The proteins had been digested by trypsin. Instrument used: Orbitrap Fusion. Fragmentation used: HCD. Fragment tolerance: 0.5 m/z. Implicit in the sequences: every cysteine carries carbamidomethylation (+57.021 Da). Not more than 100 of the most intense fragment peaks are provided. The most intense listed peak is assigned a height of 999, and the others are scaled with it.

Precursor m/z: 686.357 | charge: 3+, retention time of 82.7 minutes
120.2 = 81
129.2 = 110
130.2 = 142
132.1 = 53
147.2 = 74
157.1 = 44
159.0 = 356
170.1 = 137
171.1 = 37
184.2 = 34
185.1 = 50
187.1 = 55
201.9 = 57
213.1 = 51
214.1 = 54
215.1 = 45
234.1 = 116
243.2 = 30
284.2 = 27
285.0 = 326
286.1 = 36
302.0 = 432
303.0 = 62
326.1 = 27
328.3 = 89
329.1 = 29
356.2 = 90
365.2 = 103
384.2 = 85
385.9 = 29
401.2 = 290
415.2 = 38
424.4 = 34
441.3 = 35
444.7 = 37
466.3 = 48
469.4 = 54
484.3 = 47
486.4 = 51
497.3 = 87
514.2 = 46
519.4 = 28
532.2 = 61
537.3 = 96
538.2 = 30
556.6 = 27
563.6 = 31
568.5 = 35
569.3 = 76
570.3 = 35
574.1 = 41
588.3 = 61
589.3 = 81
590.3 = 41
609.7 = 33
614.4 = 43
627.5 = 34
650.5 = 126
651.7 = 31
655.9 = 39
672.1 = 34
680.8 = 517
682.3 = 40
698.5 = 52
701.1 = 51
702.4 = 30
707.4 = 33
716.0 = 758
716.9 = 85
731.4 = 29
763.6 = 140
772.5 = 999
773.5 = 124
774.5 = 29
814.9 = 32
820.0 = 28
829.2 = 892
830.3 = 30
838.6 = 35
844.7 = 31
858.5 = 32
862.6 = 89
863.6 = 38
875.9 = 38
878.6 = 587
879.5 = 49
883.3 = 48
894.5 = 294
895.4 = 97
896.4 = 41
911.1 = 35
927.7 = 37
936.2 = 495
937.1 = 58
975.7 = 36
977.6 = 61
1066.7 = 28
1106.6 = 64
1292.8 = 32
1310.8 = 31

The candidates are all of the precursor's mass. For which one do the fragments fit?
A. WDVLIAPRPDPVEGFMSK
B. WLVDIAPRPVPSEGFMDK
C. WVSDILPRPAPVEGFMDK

A, WDVLIAPRPDPVEGFMSK.

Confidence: near certain
Marked peaks:
120.2 immonium F
129.2 y1-H2O+
147.2 y1+
159.0 immonium W
234.1 y2+
302.0 b2+
365.2 y3+
401.2 b3+
514.2 b4+
569.3 y5+
570.3 y5+ iso1
627.5 b5+
716.0 y13++
763.6 y14-H2O++
772.5 y14++
829.2 y15++
878.6 y16++
894.5 y8+
895.4 y8+ iso1
936.2 y17++
1106.6 y10+